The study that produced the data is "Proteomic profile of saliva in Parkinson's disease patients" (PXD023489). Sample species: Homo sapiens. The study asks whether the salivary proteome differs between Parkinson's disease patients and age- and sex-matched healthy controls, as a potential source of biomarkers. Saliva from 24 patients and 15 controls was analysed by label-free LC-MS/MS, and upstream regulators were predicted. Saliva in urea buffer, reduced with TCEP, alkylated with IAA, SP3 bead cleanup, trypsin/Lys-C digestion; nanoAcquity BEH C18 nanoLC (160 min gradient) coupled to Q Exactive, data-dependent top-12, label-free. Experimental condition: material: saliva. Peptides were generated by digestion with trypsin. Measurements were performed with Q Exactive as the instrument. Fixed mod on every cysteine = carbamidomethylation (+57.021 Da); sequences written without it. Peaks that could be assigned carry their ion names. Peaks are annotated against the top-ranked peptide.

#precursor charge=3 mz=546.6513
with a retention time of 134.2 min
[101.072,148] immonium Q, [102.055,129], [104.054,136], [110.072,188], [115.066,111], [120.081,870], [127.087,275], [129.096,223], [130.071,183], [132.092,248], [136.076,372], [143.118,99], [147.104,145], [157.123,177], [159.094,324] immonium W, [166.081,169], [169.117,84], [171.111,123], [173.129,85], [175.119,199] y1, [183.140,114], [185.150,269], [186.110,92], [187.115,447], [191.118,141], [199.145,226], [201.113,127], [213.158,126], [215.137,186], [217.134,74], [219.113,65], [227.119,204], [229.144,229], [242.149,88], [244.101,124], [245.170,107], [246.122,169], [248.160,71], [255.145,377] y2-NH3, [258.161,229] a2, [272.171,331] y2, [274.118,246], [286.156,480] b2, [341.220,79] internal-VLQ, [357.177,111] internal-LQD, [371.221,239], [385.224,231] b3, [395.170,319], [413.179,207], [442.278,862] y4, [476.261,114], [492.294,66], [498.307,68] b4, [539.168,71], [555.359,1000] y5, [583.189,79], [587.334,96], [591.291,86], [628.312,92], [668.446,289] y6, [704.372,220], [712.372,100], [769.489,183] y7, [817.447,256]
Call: VWVLQDQTLIAVPR - 99%
Formula: C76H124N20O20; Backbone bonds with an ion: 9 of 13; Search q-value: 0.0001; Protein's organism: Homo sapiens; Precursor neutral mass: 1636.932 Da; Residues whose order the peaks leave open: V1-W2, Q5-Q7, A11-V12